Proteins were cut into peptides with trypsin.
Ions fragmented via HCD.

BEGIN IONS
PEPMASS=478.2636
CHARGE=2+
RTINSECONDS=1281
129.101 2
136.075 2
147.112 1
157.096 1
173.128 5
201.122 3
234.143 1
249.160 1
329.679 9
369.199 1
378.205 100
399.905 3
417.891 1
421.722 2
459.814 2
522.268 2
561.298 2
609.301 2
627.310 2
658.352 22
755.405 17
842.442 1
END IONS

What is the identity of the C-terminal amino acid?
K (lysine).

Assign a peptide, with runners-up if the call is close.
LSPPGQAASK (99%)

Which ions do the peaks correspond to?
378.205 [y8^2+]; 658.352 [y7]; 755.405 [y8]; 329.679 [y7^2+]; 173.128 [a2]; 201.122 [b2]; 561.298 [y6]; 129.101 [y1-H2O]; 522.268 [internal PPGQAA]; 421.722 [y9^2+]; 842.442 [y9]; 147.112 [y1]; 369.199 [y8-H2O^2+]; 234.143 [y2]

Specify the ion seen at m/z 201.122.
At m/z 201.122: b2, corresponding to the first 2 residues (LS), charge 1+.

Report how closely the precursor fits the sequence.
The calculated m/z comes out at 478.2640, for an error of -0.8 ppm.

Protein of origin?
Translocation protein SEC63 (Rt10032_c05g2372, A0A511KEF9, Rhodotorula toruloides), residues 467 to 476 (other genes whose proteins hold it: 2).